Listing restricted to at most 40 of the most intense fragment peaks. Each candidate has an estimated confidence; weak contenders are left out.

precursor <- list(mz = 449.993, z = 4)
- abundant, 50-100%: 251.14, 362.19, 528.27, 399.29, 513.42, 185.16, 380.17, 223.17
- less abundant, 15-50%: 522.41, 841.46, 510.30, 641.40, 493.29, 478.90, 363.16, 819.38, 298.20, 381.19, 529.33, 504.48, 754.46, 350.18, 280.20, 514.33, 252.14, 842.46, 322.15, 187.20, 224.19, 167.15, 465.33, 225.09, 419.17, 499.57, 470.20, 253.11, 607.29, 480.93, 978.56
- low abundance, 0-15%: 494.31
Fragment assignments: y1 +R(+10) at 185.16 | y2 +L at 298.20 | y3 +T at 399.29 | y4 +E at 528.27 | y5 +I at 641.40 | y6 +I at 754.46 | y7 +S at 841.46 | y8 +H at 978.56 | b2 +HL at 251.14 | b3 +E at 380.17 | b4 +I at 493.29 | b5 +N at 607.29 | b7 +PD at 819.38 | b8++ +H at 478.90 | b9++ +S at 522.41 | y1-H2O at 167.15 | y2-H2O at 280.20 | y8-H2O++ at 480.93 | b3-H2O at 362.19 | b9-H2O++ at 513.42 | a2 at 223.17 | b8-NH3++ or b8-H2O++ at 470.20 | y4-H2O or y13-H2O+++ at 510.30 | b3-H2O isotope at 363.16 | b4 isotope at 494.31 | y4 isotope at 529.33 | y7 isotope at 842.46
First choice: HLEINPDHSIIETLR(+10) - 0.99
Elemental formula: C72[13C]6H127N19[15N]4O25; Calculated monoisotopic mass: 1795.9456 Da; Observed mass: 1795.943 Da; Residues whose order the peaks leave open: H1-L2, P6-D7

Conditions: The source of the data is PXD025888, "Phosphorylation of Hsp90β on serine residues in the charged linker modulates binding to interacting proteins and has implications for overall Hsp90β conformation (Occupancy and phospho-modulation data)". The sample was taken from Homo sapiens. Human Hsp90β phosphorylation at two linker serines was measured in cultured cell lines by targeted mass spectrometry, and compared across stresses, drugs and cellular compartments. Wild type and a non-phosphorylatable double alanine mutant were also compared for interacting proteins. The measurements were made on Orbitrap Fusion. Fragment m/z values are accurate only to about 0.5.